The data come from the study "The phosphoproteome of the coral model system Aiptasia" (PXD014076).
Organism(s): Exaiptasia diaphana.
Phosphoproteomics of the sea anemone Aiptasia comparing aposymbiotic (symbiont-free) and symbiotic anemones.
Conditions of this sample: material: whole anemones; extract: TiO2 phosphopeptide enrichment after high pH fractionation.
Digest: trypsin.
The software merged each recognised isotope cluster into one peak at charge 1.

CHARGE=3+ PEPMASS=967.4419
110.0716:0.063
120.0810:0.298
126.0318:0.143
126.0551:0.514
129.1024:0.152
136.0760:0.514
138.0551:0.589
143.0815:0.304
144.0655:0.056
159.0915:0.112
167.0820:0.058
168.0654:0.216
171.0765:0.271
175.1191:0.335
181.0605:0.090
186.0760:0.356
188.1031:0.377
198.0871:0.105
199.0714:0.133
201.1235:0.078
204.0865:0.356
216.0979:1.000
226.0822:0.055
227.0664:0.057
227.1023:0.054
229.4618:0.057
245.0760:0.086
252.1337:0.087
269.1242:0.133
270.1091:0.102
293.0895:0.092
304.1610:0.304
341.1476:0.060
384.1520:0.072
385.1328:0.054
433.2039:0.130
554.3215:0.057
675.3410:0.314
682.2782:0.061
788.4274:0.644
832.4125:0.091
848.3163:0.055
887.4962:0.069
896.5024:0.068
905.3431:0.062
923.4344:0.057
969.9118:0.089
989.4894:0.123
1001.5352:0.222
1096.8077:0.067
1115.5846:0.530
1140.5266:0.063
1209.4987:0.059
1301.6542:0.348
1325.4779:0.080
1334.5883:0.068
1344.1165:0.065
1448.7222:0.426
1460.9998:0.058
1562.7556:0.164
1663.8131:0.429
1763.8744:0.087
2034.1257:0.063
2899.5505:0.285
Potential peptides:
1. NTADEDNYSQVTNFWNNVLNKEER - 0.99
Chemical formula: C123H182N36O46
Error: +1.0 ppm
Intensity explained: 60%
Cleavages seen: 14 of 23
Protein match: Catalase (A0A913WTG8)
Measured neutral mass: 2899.304 Da
Cleavage: one end was not made by the enzyme
Fragment assignments: 120.0810 is imm. F, 136.0760 is imm. Y, 159.0915 is imm. W, 175.1191 is y1, 188.1031 is a2, 198.0871 is b2-H2O, 199.0714 is b2-NH3, 201.1235 is int(VT), 216.0979 is b2, 227.0664 is int(DE-H2O), 245.0760 is int(DE), 269.1242 is b3-H2O, 270.1091 is b3-NH3, 304.1610 is y2, 384.1520 is b4-H2O, 385.1328 is b4-NH3, 433.2039 is y3, 675.3410 is y5, 788.4274 is y6, 832.4125 is y13++, 887.4962 is y7, 989.4894 is y16++, 1001.5352 is y8, 1115.5846 is y9, 1301.6542 is y10, 1334.5883 is y22-NH3++, 1448.7222 is y11, 1562.7556 is y12, 1663.8131 is y13